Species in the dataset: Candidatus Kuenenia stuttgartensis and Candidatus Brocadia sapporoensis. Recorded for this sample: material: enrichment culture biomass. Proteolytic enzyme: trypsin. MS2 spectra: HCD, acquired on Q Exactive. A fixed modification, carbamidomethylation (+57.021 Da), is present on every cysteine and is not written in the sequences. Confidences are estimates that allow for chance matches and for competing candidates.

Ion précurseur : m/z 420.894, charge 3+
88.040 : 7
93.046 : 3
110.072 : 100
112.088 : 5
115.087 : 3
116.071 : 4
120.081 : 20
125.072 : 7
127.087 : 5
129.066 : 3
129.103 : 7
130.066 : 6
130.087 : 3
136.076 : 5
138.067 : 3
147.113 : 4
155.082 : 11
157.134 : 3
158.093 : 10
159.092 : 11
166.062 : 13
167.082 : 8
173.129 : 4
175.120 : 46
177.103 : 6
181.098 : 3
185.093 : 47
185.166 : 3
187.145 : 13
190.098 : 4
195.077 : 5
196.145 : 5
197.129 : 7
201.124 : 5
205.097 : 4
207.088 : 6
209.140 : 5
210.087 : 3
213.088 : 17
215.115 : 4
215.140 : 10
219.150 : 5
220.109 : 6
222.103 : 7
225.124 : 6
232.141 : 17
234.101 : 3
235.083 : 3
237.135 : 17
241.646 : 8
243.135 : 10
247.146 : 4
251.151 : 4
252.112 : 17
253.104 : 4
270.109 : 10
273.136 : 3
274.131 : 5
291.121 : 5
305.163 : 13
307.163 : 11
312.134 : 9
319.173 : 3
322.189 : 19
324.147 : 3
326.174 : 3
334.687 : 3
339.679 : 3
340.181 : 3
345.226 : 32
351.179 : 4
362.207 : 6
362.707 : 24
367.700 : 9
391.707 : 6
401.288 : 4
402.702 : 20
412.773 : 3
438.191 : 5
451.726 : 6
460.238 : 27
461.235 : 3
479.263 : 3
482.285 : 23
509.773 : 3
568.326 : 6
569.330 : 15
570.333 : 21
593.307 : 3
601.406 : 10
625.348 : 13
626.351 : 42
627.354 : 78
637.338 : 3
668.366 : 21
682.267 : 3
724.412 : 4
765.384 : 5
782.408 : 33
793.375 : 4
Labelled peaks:
y1 175.120
y2 232.141
y3 345.226
y4 482.285
y4(2+) 241.646
y5 668.366
y5(2+) 334.687
y6 782.408
y6(2+) 391.707
y7(2+) 460.238
y7(3+) 307.163
y8(2+) 509.773
b2 243.135
b4 479.263
b5 593.307
y1-NH3 158.093
y2-NH3 215.115
y5-NH3(2+) 326.174
y6-NH3 765.384
y7-NH3(2+) 451.726
b2-H2O 225.124
a2 215.140
int(VHN) 351.179
int(HNW) 438.191
imm H 110.072
imm R-NH3 112.088
imm W 159.092
Proposed peptide: [Formyl]-TLVHNWHLGR
Conf.: strong, 85%
Theoretical neutral mass: 1259.6523 Da; Organism: Kuenenia stuttgartiensis; Measured neutral mass: 1259.660 Da; Order not fixed by the main ion series: T1-L2